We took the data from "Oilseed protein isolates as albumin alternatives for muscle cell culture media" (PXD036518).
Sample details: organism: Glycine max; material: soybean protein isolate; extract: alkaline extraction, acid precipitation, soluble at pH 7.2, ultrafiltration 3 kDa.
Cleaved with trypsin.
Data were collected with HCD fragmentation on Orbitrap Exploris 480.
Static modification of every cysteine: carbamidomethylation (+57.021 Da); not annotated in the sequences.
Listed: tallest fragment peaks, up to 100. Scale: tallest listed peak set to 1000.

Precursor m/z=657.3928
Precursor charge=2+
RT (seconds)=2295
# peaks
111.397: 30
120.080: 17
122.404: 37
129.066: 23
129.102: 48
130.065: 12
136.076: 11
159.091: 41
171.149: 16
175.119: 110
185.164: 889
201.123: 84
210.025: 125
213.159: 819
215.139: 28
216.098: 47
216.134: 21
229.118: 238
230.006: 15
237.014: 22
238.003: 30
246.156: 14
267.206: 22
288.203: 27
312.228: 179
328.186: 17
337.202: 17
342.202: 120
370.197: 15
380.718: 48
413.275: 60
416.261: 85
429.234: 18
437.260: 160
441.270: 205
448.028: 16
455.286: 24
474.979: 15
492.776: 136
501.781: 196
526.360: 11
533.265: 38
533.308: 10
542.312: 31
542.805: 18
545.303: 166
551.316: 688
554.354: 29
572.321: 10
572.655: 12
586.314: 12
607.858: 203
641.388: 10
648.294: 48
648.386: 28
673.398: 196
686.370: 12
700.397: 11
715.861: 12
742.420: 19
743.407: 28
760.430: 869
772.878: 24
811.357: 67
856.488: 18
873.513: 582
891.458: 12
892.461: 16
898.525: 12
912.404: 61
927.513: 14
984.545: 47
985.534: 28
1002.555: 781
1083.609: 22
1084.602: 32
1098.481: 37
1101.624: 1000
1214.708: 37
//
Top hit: VIVELSKEQIR, toss-up or VIVEISKEQIR, toss-up
Measured neutral mass: 1312.771 Da
Peak identities for the first candidate: 175.119 -> y1 | 185.164 -> a2 | 201.123 -> internal LS | 213.159 -> b2 | 216.134 -> internal SK | 229.118 -> internal VE | 288.203 -> y2 | 312.228 -> b3 | 337.202 -> y5++ | 342.202 -> internal IVE | 380.718 -> y6++ | 413.275 -> a4 | 416.261 -> y3 | 429.234 -> internal VELS | 437.260 -> y7++ | 441.270 -> b4 | 455.286 -> internal IVEL | 492.776 -> y8-H2O++ | 501.781 -> y8++ | 526.360 -> a5 | 542.312 -> y9-H2O++ | 542.805 -> y9-NH3++ | 545.303 -> y4 | 551.316 -> y9++ | 554.354 -> b5 | 607.858 -> y10++ | 641.388 -> b6 | 648.386 -> prec-H2O++ | 673.398 -> y5 | 742.420 -> y6-H2O | 743.407 -> y6-NH3 | 760.430 -> y6 | 856.488 -> y7-NH3 | 873.513 -> y7 | 898.525 -> b8 | 984.545 -> y8-H2O | 985.534 -> y8-NH3 | 1002.555 -> y8 | 1083.609 -> y9-H2O | 1084.602 -> y9-NH3 | 1101.624 -> y9 | 1214.708 -> y10